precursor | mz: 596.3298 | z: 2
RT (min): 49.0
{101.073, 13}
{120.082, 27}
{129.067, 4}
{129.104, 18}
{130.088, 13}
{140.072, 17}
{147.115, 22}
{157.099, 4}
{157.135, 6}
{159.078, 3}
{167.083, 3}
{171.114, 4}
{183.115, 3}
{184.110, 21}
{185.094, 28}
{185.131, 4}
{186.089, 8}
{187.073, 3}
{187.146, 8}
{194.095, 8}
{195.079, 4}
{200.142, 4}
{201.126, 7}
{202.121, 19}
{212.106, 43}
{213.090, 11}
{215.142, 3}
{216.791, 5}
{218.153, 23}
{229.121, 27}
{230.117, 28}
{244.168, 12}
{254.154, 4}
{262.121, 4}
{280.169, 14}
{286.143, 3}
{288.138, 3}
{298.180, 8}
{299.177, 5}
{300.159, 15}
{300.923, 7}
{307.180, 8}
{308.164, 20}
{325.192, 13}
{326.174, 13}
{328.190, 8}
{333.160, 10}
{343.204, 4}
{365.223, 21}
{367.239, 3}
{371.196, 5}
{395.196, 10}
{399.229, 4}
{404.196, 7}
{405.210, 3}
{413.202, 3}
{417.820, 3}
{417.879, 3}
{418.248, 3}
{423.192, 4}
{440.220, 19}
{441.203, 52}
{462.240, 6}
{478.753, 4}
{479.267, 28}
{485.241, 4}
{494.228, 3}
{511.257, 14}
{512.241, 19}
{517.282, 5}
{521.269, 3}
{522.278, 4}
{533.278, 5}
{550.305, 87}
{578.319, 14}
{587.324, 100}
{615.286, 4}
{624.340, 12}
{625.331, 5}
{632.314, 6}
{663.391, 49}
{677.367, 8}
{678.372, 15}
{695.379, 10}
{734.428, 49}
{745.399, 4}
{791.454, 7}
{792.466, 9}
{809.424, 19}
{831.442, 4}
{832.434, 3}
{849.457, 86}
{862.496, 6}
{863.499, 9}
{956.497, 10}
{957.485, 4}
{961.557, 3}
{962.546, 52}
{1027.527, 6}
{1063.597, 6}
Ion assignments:
147.115  y1 +K
218.153  y2 +A
365.223  y3 +F
479.267  y4 +N
550.305  y5 +A
663.391  y6 +I
734.428  y7 +A
849.457  y8 +D
962.546  y9 +I
1063.597  y10 +T
230.117  b2 +QT
343.204  b3 +I
129.104  y1-H2O
130.088  y1-NH3
200.142  y2-H2O
201.126  y2-NH3
462.240  y4-NH3
533.278  y5-NH3
831.442  y8-H2O
832.434  y8-NH3
212.106  b2-H2O
213.090  b2-NH3
325.192  b3-H2O
326.174  b3-NH3
440.220  b4-H2O
441.203  b4-NH3
511.257  b5-H2O
512.241  b5-NH3
624.340  b6-H2O
625.331  b6-NH3
695.379  b7-H2O
809.424  b8-H2O
956.497  b9-H2O
957.485  b9-NH3
1027.527  b10-H2O
101.073  a1
202.121  a2
587.324  precursor-H2O 2+
157.135  internal AI-CO
159.078  internal DA-CO
185.131  internal AI
186.089  internal AN
187.073  internal DA
187.146  internal TI-CO
215.142  internal TI
229.121  internal ID
262.121  internal NF
299.177  internal IAN
300.159  internal IDA
333.160  internal ANF
371.196  internal DAIA
404.196  internal ANFA
120.082  F immonium
Leading candidate: QTIDAIANFAK (99%)
Chemical formula: C53H86N14O17
Bonds covered: 10 of 10
Residues whose order the peaks leave open: none

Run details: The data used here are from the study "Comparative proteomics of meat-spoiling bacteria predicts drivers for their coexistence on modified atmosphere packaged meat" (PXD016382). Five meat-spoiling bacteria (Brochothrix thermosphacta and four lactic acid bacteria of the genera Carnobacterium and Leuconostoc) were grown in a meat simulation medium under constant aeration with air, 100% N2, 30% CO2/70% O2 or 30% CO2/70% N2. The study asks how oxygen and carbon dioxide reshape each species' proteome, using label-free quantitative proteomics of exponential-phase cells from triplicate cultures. The sample was digested using trypsin. Fragmentation was carried out by HCD, with Q Exactive HF-X as the instrument.